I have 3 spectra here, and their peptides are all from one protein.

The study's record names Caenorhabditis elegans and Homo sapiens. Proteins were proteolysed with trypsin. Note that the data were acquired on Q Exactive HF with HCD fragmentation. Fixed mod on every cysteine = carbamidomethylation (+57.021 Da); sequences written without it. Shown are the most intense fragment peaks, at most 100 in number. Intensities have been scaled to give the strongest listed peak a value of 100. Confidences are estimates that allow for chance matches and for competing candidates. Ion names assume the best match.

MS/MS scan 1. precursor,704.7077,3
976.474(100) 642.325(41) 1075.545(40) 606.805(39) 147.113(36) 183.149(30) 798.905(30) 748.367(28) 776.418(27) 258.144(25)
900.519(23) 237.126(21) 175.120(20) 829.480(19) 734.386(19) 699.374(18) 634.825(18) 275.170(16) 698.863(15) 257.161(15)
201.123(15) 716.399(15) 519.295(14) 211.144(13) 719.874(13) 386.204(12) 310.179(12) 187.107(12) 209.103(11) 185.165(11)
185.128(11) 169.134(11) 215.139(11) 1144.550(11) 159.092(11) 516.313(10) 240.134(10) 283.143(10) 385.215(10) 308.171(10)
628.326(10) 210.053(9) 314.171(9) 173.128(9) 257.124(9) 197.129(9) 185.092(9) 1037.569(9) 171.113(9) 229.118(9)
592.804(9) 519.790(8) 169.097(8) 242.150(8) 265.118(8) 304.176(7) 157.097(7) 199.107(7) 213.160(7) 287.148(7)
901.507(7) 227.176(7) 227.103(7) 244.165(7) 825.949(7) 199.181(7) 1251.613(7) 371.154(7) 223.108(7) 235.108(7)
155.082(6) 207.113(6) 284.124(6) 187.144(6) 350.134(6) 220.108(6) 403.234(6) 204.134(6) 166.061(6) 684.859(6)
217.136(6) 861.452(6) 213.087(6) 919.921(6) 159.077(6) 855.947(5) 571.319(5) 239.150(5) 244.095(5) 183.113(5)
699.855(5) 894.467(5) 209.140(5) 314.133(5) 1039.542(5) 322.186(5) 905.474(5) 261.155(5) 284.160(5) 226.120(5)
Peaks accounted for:
mz,ion
147.113,y1
275.170,y2
403.234,y3
516.313,y4
716.399,y6
829.480,y7
900.519,y8
1037.569,y9
519.295,y9^2
304.176,b2
748.367,b6
861.452,b7
976.474,b8
1075.545,b9
606.805,b10^2
642.325,b11^2
698.863,b12^2
734.386,b13^2
798.905,b14^2
257.161,y2-H2O
258.144,y2-NH3
386.204,y3-NH3
628.326,y5-NH3
314.171,y5-H2O^2
699.374,y6-NH3
287.148,b2-NH3
308.171,b5-H2O^2
185.128,internal-AL
187.144,internal-TL-CO
197.129,internal-TL-H2O
201.123,internal-LD-CO
209.103,internal-HA
215.139,internal-TL
229.118,internal-LD
242.150,internal-LQ
257.124,internal-QQ
322.186,internal-HAL
Peptide candidates:
  FRDTLDLDVHALAELQQK - firm, 99%

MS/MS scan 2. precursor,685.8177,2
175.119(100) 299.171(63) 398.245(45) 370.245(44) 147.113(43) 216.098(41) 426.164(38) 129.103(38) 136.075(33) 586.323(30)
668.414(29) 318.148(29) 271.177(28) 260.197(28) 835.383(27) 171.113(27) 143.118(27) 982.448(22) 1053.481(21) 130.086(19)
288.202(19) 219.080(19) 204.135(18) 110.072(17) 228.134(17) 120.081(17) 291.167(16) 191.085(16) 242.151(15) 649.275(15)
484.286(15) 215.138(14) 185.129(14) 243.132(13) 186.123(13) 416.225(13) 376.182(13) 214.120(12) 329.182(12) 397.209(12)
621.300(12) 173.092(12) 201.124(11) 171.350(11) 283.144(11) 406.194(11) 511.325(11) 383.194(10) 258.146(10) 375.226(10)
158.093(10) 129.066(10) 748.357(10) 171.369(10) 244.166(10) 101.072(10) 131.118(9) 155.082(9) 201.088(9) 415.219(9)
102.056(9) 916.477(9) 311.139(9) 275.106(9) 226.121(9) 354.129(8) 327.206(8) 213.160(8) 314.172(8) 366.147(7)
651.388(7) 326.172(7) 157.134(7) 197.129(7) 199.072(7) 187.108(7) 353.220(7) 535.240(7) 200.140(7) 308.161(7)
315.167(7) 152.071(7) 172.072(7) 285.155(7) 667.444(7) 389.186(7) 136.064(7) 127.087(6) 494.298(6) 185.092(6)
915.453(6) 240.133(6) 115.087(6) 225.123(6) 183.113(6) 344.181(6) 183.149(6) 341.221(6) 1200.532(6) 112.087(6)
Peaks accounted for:
mz,ion
147.113,y1
204.135,y2
291.167,y3
406.194,y4
535.240,y5
649.275,y6
748.357,y7
835.383,y8
982.448,y9
1053.481,y10
1200.532,y11
171.113,b2
318.148,b3
389.186,b4
129.103,y1-H2O
130.086,y1-NH3
186.123,y2-H2O
187.108,y2-NH3
143.118,a2
366.147,internal-M[Oxidation]AF
102.056,imm. E
120.081,imm. F
Peptide candidates:
  AVM[Oxidation]AFSVNEDSGK - firm, 99%

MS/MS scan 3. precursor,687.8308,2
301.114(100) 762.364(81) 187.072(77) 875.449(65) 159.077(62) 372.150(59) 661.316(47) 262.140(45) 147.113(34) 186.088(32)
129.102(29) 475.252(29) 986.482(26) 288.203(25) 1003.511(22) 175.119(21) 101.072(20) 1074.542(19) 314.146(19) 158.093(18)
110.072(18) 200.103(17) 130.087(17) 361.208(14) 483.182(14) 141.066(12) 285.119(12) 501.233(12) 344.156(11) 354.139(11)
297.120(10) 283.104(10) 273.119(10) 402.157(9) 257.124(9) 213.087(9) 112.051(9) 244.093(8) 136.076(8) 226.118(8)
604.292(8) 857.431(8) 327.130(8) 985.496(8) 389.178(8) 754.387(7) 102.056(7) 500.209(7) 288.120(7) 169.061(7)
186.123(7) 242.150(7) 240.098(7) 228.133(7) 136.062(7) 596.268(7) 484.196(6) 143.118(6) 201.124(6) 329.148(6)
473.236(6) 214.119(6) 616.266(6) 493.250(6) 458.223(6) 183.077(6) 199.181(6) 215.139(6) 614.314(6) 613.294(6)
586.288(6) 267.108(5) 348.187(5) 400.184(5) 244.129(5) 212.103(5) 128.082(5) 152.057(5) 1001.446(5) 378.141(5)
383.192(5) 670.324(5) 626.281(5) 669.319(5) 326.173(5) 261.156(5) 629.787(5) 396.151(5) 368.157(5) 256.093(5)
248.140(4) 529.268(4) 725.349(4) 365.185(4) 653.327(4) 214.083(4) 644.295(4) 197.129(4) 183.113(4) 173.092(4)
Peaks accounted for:
mz,ion
147.113,y1
262.140,y2
361.208,y3
475.252,y4
604.292,y5
661.316,y6
762.364,y7
875.449,y8
1003.511,y9
1074.542,y10
187.072,b2
301.114,b3
372.150,b4
500.209,b5
613.294,b6
129.102,y1-H2O
130.087,y1-NH3
244.129,y2-H2O
458.223,y4-NH3
586.288,y5-H2O
644.295,y6-NH3
857.431,y8-H2O
985.496,y9-H2O
986.482,y9-NH3
493.250,y9-H2O^2
169.061,b2-H2O
283.104,b3-H2O
354.139,b4-H2O
483.182,b5-NH3
596.268,b6-NH3
159.077,a2
273.119,a3
344.156,a4
158.093,internal-AN-CO
186.088,internal-AN
186.123,internal-NV-CO
197.129,internal-LT-H2O
200.103,internal-AQ
214.119,internal-NV
215.139,internal-LT
242.150,internal-QL
244.093,internal-EN
257.124,internal-ANA
288.120,internal-TGE
314.146,internal-NAQ
329.148,internal-NVD
400.184,internal-GENV
101.072,imm. Q
102.056,imm. E
Peptide candidates:
  DANAQLTGENVDK - firm, 99%

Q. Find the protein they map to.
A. Alanine--tRNA ligase, cytoplasmic (aars-2, O01541, Caenorhabditis elegans).

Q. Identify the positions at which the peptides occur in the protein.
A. FRDTLDLDVHALAELQQK (460-477), AVMAFSVNEDSGK (890-902), DANAQLTGENVDK (939-951).

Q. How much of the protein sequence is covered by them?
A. Coverage 5% (44/968 residues).